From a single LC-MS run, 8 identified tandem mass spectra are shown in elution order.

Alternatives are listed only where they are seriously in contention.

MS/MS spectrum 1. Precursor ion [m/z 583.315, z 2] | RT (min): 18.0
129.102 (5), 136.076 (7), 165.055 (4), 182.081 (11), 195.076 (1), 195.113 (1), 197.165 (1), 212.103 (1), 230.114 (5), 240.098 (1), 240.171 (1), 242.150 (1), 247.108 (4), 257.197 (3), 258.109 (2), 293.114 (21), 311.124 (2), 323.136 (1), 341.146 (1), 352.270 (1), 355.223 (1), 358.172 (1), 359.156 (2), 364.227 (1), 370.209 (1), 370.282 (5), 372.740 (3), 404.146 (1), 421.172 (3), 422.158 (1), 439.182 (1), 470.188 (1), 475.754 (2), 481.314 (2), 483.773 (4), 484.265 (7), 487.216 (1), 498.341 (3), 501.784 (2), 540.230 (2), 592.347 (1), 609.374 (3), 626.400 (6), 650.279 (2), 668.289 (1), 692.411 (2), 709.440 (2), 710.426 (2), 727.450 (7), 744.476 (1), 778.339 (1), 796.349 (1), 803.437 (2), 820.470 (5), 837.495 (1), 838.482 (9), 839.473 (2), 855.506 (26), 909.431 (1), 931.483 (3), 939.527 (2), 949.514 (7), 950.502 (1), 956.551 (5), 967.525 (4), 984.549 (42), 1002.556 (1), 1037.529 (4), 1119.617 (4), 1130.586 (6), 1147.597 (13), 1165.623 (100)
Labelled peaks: 182.081: y(1)+ | 311.124: y(2)+ | 439.182: y(3)+ | 540.230: y(4)+ | 668.289: y(5)+ | 796.349: y(6)+ | 909.431: y(7)+ | 1037.529: y(8)+ | 257.197: b(2)+ | 370.282: b(3)+ | 498.341: b(4)+ | 626.400: b(5)+ | 727.450: b(6)+ | 364.227: b(6)++ | 855.506: b(7)+ | 984.549: b(8)+ | 293.114: y(2)-H2O+ | 421.172: y(3)-H2O+ | 422.158: y(3)-NH3+ | 650.279: y(5)-H2O+ | 778.339: y(6)-H2O+ | 240.171: b(2)-NH3+ | 352.270: b(3)-H2O+ | 481.314: b(4)-NH3+ | 609.374: b(5)-NH3+ | 709.440: b(6)-H2O+ | 710.426: b(6)-NH3+ | 355.223: b(6)-H2O++ | 837.495: b(7)-H2O+ | 838.482: b(7)-NH3+ | 967.525: b(8)-NH3+ | 483.773: b(8)-H2O++ | 484.265: b(8)-NH3++ | 956.551: a(8)+ | 1165.623: precursor+ | 212.103: internal-QT-H2O | 230.114: internal-QT | 240.098: internal-QE-H2O | 242.150: internal-LQ | 258.109: internal-QE | 341.146: internal-TQE-H2O | 358.172: internal-QQT | 359.156: internal-TQE | 370.209: internal-LQQ | 487.216: internal-QTQE | 136.076: imm(Y)
Call: KKLQQTQEY, near certain
Modifications: none
Bonds covered: 8 of 8

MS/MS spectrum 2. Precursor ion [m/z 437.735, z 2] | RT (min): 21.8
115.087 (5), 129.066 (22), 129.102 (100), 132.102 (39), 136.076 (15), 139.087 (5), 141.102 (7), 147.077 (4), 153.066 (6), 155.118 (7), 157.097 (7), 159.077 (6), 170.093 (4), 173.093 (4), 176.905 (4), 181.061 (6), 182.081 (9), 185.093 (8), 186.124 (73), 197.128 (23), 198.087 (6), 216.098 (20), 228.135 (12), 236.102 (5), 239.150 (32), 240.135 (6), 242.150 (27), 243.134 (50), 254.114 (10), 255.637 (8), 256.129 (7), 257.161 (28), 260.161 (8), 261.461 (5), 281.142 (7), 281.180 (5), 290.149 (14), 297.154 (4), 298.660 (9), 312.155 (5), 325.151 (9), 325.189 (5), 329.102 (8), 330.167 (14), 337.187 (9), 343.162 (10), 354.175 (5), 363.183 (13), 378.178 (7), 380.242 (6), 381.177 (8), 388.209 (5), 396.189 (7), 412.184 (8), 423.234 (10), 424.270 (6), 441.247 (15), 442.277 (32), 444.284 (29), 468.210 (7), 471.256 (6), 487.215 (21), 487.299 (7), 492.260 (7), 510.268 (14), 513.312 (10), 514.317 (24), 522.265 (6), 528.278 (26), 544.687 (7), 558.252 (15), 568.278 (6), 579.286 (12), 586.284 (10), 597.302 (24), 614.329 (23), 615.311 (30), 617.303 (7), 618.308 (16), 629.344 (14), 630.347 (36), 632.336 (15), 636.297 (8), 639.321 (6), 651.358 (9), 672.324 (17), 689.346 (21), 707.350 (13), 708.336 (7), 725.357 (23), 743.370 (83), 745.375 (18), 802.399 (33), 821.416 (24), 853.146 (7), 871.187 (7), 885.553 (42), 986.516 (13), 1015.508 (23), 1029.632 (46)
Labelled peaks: 132.102: y(1)+ | 260.161: y(2)+ | 618.308: y(6)+ | 689.346: y(7)+ | 186.124: b(2)+ | 257.161: b(3)+ | 441.247: b(5)+ | 528.278: b(6)+ | 615.311: b(7)+ | 743.370: b(8)+ | 242.150: y(2)-H2O+ | 243.134: y(2)-NH3+ | 330.167: y(3)-NH3+ | 672.324: y(7)-NH3+ | 239.150: b(3)-H2O+ | 240.135: b(3)-NH3+ | 337.187: b(4)-NH3+ | 423.234: b(5)-H2O+ | 510.268: b(6)-H2O+ | 255.637: b(6)-H2O++ | 256.129: b(6)-NH3++ | 597.302: b(7)-H2O+ | 725.357: b(8)-H2O+ | 363.183: b(8)-H2O++ | 343.162: internal-APSS | 487.215: internal-PSSSQ
Call: GKAPSSSQL, near certain
Modifications: none
Bonds covered: 6 of 8

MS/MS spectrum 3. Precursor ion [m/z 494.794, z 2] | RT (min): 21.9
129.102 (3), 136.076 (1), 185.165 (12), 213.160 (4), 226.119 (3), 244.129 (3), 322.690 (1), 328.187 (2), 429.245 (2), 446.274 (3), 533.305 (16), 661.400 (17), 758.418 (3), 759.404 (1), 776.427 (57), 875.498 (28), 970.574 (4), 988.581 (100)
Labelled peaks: 446.274: y(4)+ | 533.305: y(5)+ | 661.400: y(6)+ | 776.427: y(7)+ | 875.498: y(8)+ | 213.160: b(2)+ | 328.187: b(3)+ | 429.245: b(8)++ | 322.690: y(6)-NH3++ | 758.418: y(7)-H2O+ | 759.404: y(7)-NH3+ | 185.165: a(2)+ | 988.581: precursor+ | 244.129: internal-DK
Call: IVDKSGRTL, near certain
Modifications: none
Bonds covered: 6 of 8

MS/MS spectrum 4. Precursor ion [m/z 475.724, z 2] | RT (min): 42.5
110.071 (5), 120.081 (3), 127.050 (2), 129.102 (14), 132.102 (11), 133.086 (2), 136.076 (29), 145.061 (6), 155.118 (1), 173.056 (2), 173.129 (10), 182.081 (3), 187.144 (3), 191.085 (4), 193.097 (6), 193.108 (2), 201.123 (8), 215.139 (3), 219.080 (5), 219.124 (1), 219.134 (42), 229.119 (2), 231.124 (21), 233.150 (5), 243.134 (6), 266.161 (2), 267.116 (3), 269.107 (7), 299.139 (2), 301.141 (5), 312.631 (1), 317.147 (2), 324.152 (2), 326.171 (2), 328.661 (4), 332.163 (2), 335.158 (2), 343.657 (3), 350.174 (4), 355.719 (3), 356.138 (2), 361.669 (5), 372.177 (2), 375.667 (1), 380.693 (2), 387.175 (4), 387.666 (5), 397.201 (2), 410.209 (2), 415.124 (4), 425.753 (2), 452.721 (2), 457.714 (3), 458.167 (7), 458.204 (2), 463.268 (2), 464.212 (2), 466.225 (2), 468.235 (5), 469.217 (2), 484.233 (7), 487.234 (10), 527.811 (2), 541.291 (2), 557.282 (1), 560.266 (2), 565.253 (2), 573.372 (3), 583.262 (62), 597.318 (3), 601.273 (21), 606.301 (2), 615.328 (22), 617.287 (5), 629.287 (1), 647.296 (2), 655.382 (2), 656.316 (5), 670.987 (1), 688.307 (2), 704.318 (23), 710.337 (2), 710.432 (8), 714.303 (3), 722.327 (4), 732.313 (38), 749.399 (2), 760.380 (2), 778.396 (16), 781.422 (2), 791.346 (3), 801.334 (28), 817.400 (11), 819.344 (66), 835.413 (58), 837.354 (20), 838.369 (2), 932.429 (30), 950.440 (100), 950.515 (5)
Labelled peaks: 132.102: y(1)+ | 219.134: y(2)+ | 350.174: y(3)+ | 487.234: y(4)+ | 615.328: y(5)+ | 778.396: y(6)+ | 835.413: y(7)+ | 173.056: b(2)+ | 464.212: b(4)+ | 601.273: b(5)+ | 301.141: b(5)++ | 732.313: b(6)+ | 819.344: b(7)+ | 201.123: y(2)-H2O+ | 332.163: y(3)-H2O+ | 597.318: y(5)-H2O+ | 760.380: y(6)-H2O+ | 380.693: y(6)-H2O++ | 817.400: y(7)-H2O+ | 583.262: b(5)-H2O+ | 714.303: b(6)-H2O+ | 801.334: b(7)-H2O+ | 145.061: a(2)+ | 704.318: a(6)+ | 791.346: a(7)+ | 950.440: precursor+ | 191.085: internal-MS-CO | 219.080: internal-MS | 266.161: internal-KH | 269.107: internal-HM | 356.138: internal-HMS | 397.201: internal-KHM | 484.233: internal-KHMS | 560.266: internal-YKHM | 110.071: imm(H) | 136.076: imm(Y)
Call: DGYKHMSL, near certain
Modifications: none
Bonds covered: 7 of 7

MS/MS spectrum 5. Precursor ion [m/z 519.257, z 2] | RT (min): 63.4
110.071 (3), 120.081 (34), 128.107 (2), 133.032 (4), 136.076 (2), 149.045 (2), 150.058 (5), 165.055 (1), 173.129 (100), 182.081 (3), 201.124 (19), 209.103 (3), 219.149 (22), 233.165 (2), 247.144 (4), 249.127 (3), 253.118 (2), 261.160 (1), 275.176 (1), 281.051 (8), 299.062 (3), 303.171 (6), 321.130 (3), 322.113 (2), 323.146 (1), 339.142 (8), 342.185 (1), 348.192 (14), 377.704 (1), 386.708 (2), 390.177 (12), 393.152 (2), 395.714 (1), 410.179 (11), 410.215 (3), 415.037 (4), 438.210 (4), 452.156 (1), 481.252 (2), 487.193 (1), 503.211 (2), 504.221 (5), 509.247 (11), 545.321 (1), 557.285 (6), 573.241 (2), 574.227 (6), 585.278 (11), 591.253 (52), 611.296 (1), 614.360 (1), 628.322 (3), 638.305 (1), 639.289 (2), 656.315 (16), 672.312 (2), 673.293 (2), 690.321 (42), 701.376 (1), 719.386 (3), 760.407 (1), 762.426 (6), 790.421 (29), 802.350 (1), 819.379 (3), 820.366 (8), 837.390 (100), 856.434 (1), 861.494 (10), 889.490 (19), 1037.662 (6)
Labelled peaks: 182.081: y(1)+ | 253.118: y(2)+ | 390.177: y(3)+ | 504.221: y(4)+ | 591.253: y(5)+ | 690.321: y(6)+ | 837.390: y(7)+ | 201.124: b(2)+ | 348.192: b(3)+ | 856.434: b(8)+ | 487.193: y(4)-NH3+ | 573.241: y(5)-H2O+ | 574.227: y(5)-NH3+ | 672.312: y(6)-H2O+ | 673.293: y(6)-NH3+ | 819.379: y(7)-H2O+ | 820.366: y(7)-NH3+ | 173.129: a(2)+ | 209.103: internal-HA | 219.149: internal-FV-CO | 233.165: internal-LF-CO | 247.144: internal-FV | 261.160: internal-LF | 321.130: internal-SNH-H2O | 323.146: internal-NHA | 339.142: internal-SNH | 410.179: internal-SNHA | 438.210: internal-VSNH | 110.071: imm(H) | 120.081: imm(F) | 136.076: imm(Y)
Call: SLFVSNHAY, near certain
Modifications: none
Bonds covered: 7 of 8

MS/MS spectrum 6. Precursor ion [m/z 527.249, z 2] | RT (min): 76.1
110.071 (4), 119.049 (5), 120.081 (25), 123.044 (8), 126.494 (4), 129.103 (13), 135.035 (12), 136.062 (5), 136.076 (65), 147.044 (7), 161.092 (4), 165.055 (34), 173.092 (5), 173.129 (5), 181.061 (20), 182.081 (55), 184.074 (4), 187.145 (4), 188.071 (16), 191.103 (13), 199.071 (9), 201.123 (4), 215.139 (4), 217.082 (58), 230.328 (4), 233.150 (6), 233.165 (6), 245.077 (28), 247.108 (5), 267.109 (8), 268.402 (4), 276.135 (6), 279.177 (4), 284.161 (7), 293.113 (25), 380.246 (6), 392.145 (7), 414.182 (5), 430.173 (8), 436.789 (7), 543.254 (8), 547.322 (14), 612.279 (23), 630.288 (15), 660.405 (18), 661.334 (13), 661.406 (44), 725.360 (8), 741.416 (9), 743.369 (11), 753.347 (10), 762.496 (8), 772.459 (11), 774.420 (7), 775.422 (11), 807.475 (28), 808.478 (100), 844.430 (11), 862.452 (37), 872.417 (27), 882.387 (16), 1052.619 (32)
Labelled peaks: 182.081: y(1)+ | 267.109: b(2)+ | 430.173: b(3)+ | 543.254: b(4)+ | 630.288: b(5)+ | 743.369: b(6)+ | 872.417: b(7)+ | 293.113: y(2)-H2O+ | 612.279: b(5)-H2O+ | 725.360: b(6)-H2O+ | 110.071: imm(H) | 136.076: imm(Y)
Call: HEYLSIEY, near certain
Modifications: none
Bonds covered: 6 of 7
Probable second peptide in the scan: DEFLRISTA (2+, m/z 526.28): 191.103: y(2)+ | 245.077: b(2)+ | 392.145: b(3)+ | 547.322: y(5)+ | 660.405: y(6)+ | 661.334: b(5)+ | 774.420: b(6)+ | 807.475: y(7)+

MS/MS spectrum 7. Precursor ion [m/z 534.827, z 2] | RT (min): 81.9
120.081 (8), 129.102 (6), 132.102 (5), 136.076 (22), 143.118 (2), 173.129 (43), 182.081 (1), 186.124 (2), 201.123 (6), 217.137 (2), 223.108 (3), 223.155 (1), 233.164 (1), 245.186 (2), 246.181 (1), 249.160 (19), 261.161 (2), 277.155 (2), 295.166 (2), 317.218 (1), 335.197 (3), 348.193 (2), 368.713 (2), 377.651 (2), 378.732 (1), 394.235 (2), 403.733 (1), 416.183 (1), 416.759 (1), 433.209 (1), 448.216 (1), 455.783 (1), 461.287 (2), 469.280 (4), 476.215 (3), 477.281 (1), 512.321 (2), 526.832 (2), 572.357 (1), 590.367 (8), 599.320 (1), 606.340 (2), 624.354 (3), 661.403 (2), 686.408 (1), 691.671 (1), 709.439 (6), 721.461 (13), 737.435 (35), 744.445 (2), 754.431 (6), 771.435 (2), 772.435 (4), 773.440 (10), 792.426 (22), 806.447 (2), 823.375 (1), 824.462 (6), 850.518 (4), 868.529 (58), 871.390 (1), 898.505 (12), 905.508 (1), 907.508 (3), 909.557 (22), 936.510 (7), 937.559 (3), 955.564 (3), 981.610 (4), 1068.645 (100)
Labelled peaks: 132.102: y(1)+ | 245.186: y(2)+ | 721.461: y(6)+ | 868.529: y(7)+ | 981.610: y(8)+ | 201.123: b(2)+ | 348.193: b(3)+ | 661.403: b(6)+ | 824.462: b(7)+ | 937.559: b(8)+ | 469.280: b(8)++ | 403.733: b(7)-H2O++ | 173.129: a(2)+ | 909.557: a(8)+ | 1068.645: precursor+ | 461.287: internal-FGKK | 477.281: internal-GKKY | 120.081: imm(F) | 136.076: imm(Y)
Call: SLFGKKYIL, near certain
Modifications: none
Bonds covered: 6 of 8

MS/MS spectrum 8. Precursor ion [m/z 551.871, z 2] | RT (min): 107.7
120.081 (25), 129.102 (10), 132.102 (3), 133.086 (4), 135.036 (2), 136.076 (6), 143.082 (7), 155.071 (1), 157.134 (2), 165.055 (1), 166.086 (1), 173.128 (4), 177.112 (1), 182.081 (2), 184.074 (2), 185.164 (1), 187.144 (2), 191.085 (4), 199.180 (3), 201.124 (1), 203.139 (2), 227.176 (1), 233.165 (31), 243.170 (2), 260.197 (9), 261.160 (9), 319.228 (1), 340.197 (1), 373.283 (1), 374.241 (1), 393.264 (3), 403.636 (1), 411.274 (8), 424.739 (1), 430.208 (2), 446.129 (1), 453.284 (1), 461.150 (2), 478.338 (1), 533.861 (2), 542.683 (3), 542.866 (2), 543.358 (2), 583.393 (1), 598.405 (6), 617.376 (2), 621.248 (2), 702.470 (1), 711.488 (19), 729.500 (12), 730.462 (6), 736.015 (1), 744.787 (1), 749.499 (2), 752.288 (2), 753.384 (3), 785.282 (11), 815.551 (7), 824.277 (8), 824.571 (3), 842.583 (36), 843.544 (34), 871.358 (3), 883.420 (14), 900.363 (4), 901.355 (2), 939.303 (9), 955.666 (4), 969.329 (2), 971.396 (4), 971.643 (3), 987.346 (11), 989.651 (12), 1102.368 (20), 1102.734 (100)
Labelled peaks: 132.102: y(1)+ | 260.197: y(2)+ | 373.283: y(3)+ | 729.500: y(6)+ | 842.583: y(7)+ | 955.666: y(8)+ | 478.338: y(8)++ | 261.160: b(2)+ | 374.241: b(3)+ | 617.376: b(5)+ | 730.462: b(6)+ | 843.544: b(7)+ | 971.643: b(8)+ | 243.170: y(2)-NH3+ | 711.488: y(6)-H2O+ | 824.571: y(7)-H2O+ | 233.165: a(2)+ | 702.470: a(6)+ | 815.551: a(7)+ | 542.866: precursor-H2O++ | 543.358: precursor-NH3++ | 1102.734: precursor+ | 120.081: imm(F)
Call: FLISRLIKL, near certain
Modifications: none
Bonds covered: 7 of 8

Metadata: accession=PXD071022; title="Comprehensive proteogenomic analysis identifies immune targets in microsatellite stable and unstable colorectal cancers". This one is from Homo sapiens. Frozen tumour tissue was homogenised and lysed in CHAPS. MHC I complexes were immunoprecipitated with W6/32, eluted with acid and peptides desalted on C18 stage tips. Runs used a nanoLC Aurora 25 cm C18 column with a 106 min gradient on an Orbitrap Ascend in DDA mode. Sample conditions: material: primary tumor tissue (colon); clinical group: colorectal adenocarcinoma; extract: HLA class I peptides (W6/32 immunoprecipitation). Proteolytic digestion was not part of the sample preparation. What were the spectra measured on? Orbitrap Ascend.